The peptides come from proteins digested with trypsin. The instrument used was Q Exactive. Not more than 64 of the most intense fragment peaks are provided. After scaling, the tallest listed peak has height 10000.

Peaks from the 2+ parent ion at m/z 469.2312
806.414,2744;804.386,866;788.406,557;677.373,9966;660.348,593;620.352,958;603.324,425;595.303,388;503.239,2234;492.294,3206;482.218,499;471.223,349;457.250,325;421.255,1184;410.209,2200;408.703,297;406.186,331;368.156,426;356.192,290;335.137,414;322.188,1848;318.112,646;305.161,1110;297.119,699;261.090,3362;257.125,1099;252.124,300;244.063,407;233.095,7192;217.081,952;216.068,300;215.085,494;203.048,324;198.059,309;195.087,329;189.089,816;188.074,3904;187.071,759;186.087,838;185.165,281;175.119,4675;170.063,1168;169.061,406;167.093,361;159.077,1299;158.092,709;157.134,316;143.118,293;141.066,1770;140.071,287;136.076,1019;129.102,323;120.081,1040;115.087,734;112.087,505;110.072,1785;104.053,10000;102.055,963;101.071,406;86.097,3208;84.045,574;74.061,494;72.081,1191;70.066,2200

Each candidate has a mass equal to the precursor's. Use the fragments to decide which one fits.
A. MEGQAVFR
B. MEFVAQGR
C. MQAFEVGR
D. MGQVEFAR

Answer: A
Ion types: b and y; matched: 9 for A, 4 for B, 2 for C and 2 for D.

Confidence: secure, 99%
Annotation: 175.119 [y1 +R] | 322.188 [y2 +F] | 421.255 [y3 +V] | 492.294 [y4 +A] | 620.352 [y5 +Q] | 677.373 [y6 +G] | 806.414 [y7 +E] | 261.090 [b2 +ME] | 318.112 [b3 +G] | 158.092 [y1-NH3] | 305.161 [y2-NH3] | 603.324 [y5-NH3] | 660.348 [y6-NH3] | 788.406 [y7-H2O] | 233.095 [a2] | 159.077 [EG-CO internal] | 169.061 [EG-H2O internal] | 186.087 [GQ internal] | 187.071 [EG internal] | 257.125 [GQA internal] | 356.192 [GQAV internal] | 72.081 [immonium V] | 84.045 [immonium E-H2O] | 101.071 [immonium Q] | 102.055 [immonium E] | 104.053 [immonium M] | 112.087 [immonium R-NH3] | 120.081 [immonium F]